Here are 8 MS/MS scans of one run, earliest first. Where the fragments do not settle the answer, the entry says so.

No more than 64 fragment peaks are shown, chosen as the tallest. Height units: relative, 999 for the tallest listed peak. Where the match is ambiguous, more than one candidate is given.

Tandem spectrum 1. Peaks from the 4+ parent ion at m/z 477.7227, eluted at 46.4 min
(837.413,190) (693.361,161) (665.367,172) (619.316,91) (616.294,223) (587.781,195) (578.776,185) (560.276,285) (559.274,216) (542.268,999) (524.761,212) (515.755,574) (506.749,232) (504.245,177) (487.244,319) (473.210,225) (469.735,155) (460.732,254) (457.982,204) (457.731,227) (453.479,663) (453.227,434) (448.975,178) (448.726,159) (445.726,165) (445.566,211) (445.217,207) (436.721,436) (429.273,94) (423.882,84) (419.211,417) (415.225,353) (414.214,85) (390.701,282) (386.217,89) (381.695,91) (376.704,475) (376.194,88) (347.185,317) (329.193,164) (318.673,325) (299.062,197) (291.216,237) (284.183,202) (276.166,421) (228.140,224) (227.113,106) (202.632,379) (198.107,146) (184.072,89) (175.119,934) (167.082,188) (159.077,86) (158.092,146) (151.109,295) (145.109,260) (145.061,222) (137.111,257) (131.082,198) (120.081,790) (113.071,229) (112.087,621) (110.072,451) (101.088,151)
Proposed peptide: (+144.10)-RMFGGSGTS(+79.97)SRPSSNR
Confidence in the match: very weak, 35%
Could also be: (+144.10)-RMFGGSGTSSRPS(+79.97)SNR - very weak, 25%; (+144.10)-RMFGGSGTSS(+79.97)RPSSNR - very weak, 25%; (+144.10)-RMFGGSGT(+79.97)SSRPSSNR - very weak, 10%
Positional isomers that this scan does not fully resolve.
Measured neutral mass: 1906.862 Da
Matched peaks for the leading candidate: 542.27 y5-H2O | 175.12 y1 | 120.08 imm F | 453.48 parent-H3PO4++++ iso1 | 112.09 imm R-NH3 | 515.76 y10-H3PO4++ | 436.72 y8-H3PO4++ | 453.23 parent-H3PO4++++ | 419.21 b7++ | 415.23 b2-NH3 | 318.67 b4++ | 487.24 y9-H3PO4++ | 347.19 b5++ | 151.11 b1++ | 560.28 y5 | 390.70 b6++ | 145.11 intact tag | 460.73 b8-H2O++ | 616.29 y13-H3PO4++ | 145.06 int GS | 559.27 y11-H3PO4++ | 445.22 y4-H2O | 131.08 int GT-CO | 587.78 y12-H3PO4++ | 837.41 b7 | 504.25 b9-H3PO4++ | 665.37 a5 | 693.36 b5 | 469.74 b8++ | 158.09 y1-NH3 | 619.32 b4-NH3 | 381.70 b6-H2O++ | 376.19 y3 | 159.08 int GT

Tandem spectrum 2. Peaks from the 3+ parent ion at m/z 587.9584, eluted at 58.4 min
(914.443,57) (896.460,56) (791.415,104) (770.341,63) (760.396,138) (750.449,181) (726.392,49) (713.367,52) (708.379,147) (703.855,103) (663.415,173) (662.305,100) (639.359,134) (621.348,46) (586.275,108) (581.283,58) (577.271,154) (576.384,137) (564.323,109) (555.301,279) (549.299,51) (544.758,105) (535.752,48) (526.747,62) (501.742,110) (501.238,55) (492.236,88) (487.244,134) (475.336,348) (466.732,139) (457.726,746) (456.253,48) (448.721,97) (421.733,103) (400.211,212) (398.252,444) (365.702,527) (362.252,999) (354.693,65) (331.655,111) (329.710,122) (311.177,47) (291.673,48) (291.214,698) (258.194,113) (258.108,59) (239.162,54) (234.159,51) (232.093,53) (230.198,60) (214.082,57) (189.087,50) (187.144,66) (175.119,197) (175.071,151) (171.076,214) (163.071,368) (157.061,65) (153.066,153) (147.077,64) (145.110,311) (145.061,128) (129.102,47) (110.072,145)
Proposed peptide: (+144.10)-LNRSDS(+79.97)DSSTLAK(+144.10)
Confidence in the match: very strong, 98%
Share of listed intensity explained: 57%
Measured neutral mass: 1760.853 Da
Matched peaks: 362.25 y2 | 457.73 b7-H3PO4++ | 291.21 y1 | 365.70 b5++ | 475.34 y3 | 145.11 intact tag | 555.30 parent-H3PO4+++ | 171.08 int ST-H2O | 400.21 b6-H3PO4++ | 750.45 y6 | 663.42 y5 | 175.07 int SS | 576.38 y4 | 258.19 b1 | 544.76 b9-H3PO4++ | 703.86 y12-H3PO4++ | 157.06 int SS-H2O | 147.08 int SS-CO | 230.20 a1 | 914.44 b7-H3PO4 | 501.24 b8-H3PO4++ | 713.37 b5-NH3 | 189.09 int ST

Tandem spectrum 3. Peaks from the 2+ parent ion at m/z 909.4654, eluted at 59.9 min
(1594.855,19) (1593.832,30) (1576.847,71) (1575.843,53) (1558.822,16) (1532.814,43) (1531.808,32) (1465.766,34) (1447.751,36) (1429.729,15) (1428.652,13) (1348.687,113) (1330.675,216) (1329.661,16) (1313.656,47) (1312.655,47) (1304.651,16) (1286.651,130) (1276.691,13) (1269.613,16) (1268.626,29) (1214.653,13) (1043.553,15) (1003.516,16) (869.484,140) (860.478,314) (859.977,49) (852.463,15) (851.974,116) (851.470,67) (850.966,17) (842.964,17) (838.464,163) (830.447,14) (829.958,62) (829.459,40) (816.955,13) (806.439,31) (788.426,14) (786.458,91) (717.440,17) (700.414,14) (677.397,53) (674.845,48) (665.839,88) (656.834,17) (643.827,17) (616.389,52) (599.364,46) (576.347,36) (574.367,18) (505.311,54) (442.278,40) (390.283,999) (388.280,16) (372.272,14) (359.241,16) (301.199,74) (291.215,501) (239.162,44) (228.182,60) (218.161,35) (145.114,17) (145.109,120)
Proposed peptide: (+144.10)-TLTRTS(+79.97)QETADVK(+144.10)
Confidence in the match: very strong, 99%
Share of listed intensity explained: 61%
Measured neutral mass: 1816.916 Da
Matched peaks: 390.28 y2 | 291.22 y1 | 860.48 parent-H3PO4++ | 1330.68 b11-H3PO4 | 145.11 intact tag | 786.46 b6-H3PO4 | 665.84 b11-H3PO4++ | 505.31 y3 | 677.40 y5 | 616.39 b4 | 599.36 b4-NH3 | 442.28 b3-H2O | 576.35 y4 | 218.16 a1 | 806.44 y6 | 717.44 b5 | 1003.52 y8-H3PO4 | 359.24 b2 | 1429.73 b12-H3PO4 | 1043.55 b8-H3PO4 | 700.41 b5-NH3 | 788.43 y6-H2O | 372.27 y2-H2O | 1428.65 b11

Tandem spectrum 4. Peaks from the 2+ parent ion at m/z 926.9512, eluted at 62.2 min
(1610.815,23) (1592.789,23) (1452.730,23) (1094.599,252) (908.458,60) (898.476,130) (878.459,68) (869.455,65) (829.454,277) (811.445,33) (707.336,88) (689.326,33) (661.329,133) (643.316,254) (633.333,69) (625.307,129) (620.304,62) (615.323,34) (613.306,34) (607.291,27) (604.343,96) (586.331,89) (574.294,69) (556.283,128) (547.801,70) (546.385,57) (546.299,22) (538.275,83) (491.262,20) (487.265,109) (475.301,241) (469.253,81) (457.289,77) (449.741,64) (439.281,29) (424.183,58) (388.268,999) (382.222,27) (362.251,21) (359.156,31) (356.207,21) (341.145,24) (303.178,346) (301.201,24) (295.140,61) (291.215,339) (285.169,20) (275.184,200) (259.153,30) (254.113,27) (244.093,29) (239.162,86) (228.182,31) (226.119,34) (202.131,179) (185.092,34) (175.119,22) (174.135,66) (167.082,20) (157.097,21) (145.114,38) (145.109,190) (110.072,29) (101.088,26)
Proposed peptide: (+144.10)-GTPSSSPVS(+79.97)PQESPK(+144.10)
Confidence in the match: very strong, 99%
Share of listed intensity explained: 77%
Measured neutral mass: 1851.888 Da
Matched peaks: 388.27 y2 | 303.18 b2 | 291.22 y1 | 829.45 y6 | 643.32 b6-H2O | 1094.60 y9-H3PO4 | 475.30 y3 | 275.18 a2 | 145.11 intact tag | 202.13 b1 | 661.33 b6 | 898.48 y7-H3PO4 | 556.28 b5-H2O | 487.27 b4 | 604.34 y4 | 586.33 y4-H2O | 469.25 b4-H2O | 457.29 y3-H2O | 547.80 y9-H3PO4++ | 574.29 b5 | 633.33 a6 | 174.14 a1 | 449.74 y7-H3PO4++ | 185.09 int PS | 226.12 int PQ | 811.45 y6-H2O | 359.16 int PSSS | 382.22 b3-H2O | 546.30 a5 | 157.10 int PS-CO | 167.08 int PS-H2O | 285.17 b2-H2O

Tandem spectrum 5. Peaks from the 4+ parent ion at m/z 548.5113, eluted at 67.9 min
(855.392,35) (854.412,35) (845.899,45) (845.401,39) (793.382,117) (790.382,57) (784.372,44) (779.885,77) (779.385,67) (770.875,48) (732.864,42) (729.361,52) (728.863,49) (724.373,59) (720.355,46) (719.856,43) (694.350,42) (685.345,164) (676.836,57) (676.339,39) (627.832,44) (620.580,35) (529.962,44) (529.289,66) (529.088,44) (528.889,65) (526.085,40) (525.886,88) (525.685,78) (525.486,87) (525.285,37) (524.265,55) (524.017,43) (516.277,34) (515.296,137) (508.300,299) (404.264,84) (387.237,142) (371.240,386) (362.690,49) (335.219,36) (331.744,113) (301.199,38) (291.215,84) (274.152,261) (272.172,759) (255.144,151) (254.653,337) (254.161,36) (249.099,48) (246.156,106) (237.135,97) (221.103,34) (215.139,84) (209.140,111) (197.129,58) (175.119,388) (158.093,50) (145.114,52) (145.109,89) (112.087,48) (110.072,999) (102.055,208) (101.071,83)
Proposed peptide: (+144.10)-EIQNGTLRES(+79.97)DSEHVPR
Confidence in the match: moderate, 70%
Could also be: (+144.10)-EIQNGT(+79.97)LRESDSEHVPR - very weak, 25%
Positional isomers that this scan does not fully resolve.
Measured neutral mass: 2190.016 Da
Matched peaks for the leading candidate: 110.07 imm H | 272.17 y2 | 175.12 y1 | 371.24 y3 | 254.65 y4++ | 508.30 y4 | 274.15 b1 | 102.06 imm E | 685.35 b11-H3PO4++ | 255.14 y2-NH3 | 387.24 b2 | 515.30 b3 | 793.38 b13-H3PO4++ | 209.14 int HV-CO | 246.16 a1 | 237.14 int HV | 145.11 intact tag | 215.14 int TL | 101.07 imm Q | 724.37 y6 | 197.13 int VP | 524.27 parent-H3PO4++++ iso1 | 729.36 b12-H3PO4++ iso1 | 158.09 y1-NH3 | 362.69 y6++ | 728.86 b12-H3PO4++ | 112.09 imm R-NH3 | 627.83 b10-H3PO4++ | 524.02 parent-H3PO4++++ | 732.86 y13-H3PO4++ | 254.16 y2-H2O

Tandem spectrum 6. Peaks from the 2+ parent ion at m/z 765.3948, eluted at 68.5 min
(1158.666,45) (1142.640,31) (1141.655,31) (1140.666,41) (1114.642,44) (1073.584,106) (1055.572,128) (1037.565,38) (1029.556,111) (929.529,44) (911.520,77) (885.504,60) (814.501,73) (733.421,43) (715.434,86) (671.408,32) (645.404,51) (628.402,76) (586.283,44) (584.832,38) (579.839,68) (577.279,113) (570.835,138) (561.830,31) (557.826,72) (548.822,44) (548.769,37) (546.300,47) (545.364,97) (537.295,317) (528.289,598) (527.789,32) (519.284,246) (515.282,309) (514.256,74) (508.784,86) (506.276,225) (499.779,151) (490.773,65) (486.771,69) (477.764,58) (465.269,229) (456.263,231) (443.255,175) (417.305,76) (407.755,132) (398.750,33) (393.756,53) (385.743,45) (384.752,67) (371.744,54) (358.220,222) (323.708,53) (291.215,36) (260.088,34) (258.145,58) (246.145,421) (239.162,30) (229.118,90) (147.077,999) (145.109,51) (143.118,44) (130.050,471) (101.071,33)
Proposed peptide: (+144.10)-K(+144.10)QTS(+79.97)VDSGIVQ
Confidence in the match: strong, 85%
Could also be: (+144.10)-K(+144.10)QT(+79.97)SVDSGIVQ - very weak, 15%
Positional isomers that this scan does not fully resolve.
Share of listed intensity explained: 49%
Measured neutral mass: 1528.775 Da
Matched peaks for the leading candidate: 147.08 y1 | 130.05 y1-NH3 | 246.15 y2 | 537.30 b8-H3PO4++ | 465.27 b6-H3PO4++ | 407.76 b5-H3PO4++ | 577.28 b8-H2O++ | 1073.58 b8-H3PO4 | 545.36 b2 | 229.12 y2-NH3 | 508.78 b7-H3PO4++ | 715.43 b4-H3PO4 | 628.40 b3-H2O | 417.31 b1 | 514.26 b6++ | 814.50 b5-H3PO4 | 258.15 int SGI | 145.11 intact tag | 929.53 b6-H3PO4 | 586.28 b8++ | 548.77 b7-H2O++ | 260.09 int DSG | 101.07 imm Q

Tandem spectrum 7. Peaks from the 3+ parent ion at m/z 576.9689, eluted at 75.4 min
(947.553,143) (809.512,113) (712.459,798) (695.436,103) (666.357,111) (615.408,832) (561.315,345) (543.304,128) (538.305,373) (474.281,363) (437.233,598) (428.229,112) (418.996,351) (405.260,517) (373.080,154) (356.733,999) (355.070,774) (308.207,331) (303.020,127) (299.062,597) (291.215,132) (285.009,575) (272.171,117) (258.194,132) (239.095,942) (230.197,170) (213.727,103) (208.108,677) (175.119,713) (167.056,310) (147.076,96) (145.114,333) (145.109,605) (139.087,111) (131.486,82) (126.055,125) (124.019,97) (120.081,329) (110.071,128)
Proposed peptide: (+144.10)-LFSSSSS(+79.97)PPPAK(+144.10)R
Confidence in the match: weak, 45%
Could also be: (+144.10)-LFS(+79.97)SSSSPPPAK(+144.10)R - very weak, 35%; (+144.10)-LFSSSS(+79.97)SPPPAK(+144.10)R - very weak, 10%; (+144.10)-LFSS(+79.97)SSSPPPAK(+144.10)R - very weak, 5%
Positional isomers that this scan does not fully resolve.
Measured neutral mass: 1727.885 Da
Matched peaks for the leading candidate: 356.73 y5++ | 615.41 y4 | 712.46 y5 | 175.12 y1 | 145.11 intact tag | 405.26 b2 | 474.28 b3-H2O | 561.32 b4-H2O | 308.21 y4++ | 120.08 imm F | 230.20 a1 | 258.19 b1 | 809.51 y6 | 666.36 b5 | 695.44 y5-NH3

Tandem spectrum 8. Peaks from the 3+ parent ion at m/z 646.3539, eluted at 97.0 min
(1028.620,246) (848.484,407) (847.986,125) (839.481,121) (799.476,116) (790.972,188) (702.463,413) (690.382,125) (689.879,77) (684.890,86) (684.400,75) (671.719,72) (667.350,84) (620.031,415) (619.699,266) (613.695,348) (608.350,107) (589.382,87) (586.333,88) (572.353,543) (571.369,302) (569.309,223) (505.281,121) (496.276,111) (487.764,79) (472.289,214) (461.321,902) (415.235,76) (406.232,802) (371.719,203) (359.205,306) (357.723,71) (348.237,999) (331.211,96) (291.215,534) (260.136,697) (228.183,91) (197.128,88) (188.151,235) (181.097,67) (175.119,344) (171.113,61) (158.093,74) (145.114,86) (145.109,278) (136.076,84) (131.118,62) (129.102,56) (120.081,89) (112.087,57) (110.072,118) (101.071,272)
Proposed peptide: (+144.10)-DVINRS(+79.97)PTQLQLGK(+144.10)
Confidence in the match: very strong, 98%
Share of listed intensity explained: 68%
Measured neutral mass: 1936.040 Da
Matched peaks: 348.24 y2 | 461.32 y3 | 406.23 b6-H3PO4++ | 260.14 b1 | 572.35 y4-NH3 | 291.22 y1 | 702.46 y5 | 613.70 parent-H3PO4+++ | 359.21 b2 | 571.37 y4-H2O | 145.11 intact tag | 101.07 imm Q | 1028.62 y8 | 569.31 b4-NH3 | 472.29 b3 | 371.72 b5++ | 690.38 b11-H3PO4++ iso1 | 505.28 b8-H3PO4++ | 331.21 a2 | 586.33 b4 | 589.38 y4 | 689.88 b11-H3PO4++ | 684.40 y11-H3PO4++ | 171.11 int LG | 112.09 imm R-NH3

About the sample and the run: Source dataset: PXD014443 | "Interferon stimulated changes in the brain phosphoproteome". This one is from Mus musculus. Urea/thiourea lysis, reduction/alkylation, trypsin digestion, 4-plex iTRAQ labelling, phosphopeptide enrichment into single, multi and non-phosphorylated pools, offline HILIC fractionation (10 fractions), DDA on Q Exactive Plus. Sample details: material: primary astrocytes; extract: singly phosphorylated peptides; fraction: 2. Protease for the digest: trypsin.